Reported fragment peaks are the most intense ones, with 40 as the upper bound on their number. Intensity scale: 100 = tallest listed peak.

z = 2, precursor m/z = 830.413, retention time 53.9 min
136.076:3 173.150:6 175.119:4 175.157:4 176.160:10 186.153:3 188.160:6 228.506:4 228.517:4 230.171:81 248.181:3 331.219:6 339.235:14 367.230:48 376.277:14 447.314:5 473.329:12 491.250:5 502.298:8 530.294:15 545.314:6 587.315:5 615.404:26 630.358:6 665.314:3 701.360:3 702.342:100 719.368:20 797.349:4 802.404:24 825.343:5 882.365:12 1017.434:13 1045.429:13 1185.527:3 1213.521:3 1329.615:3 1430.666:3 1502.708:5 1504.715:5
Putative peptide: (tmt)-TC(cam)SSC(cam)GYPAAK(tmt) (99%)
Mods: a TMT 6/10/11-plex tag on the N-terminus, carbamidomethylation on C2, carbamidomethylation on C5 and a TMT 6/10/11-plex tag on K11 | Explained intensity: 39% | Bonds covered: 8 of 10 | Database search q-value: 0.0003 | Species: Saccharomyces cerevisiae
Matched peaks:
y1 376.277
y2 447.314
y4 615.404
y10 1329.615
b1 331.219
b2 491.250
b4 665.314
b5 825.343
b6 882.365
b7 1045.429
b9 1213.521
a5 797.349
a7 1017.434
a9 1185.527
immonium Y 136.076
intact tag 230.171

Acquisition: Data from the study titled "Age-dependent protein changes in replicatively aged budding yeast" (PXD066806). Source organism: Saccharomyces cerevisiae. The sample: strain: BY4743 (diploid); material: isolated nuclei. The sample was digested using trypsin. Instrument for these spectra: Q Exactive.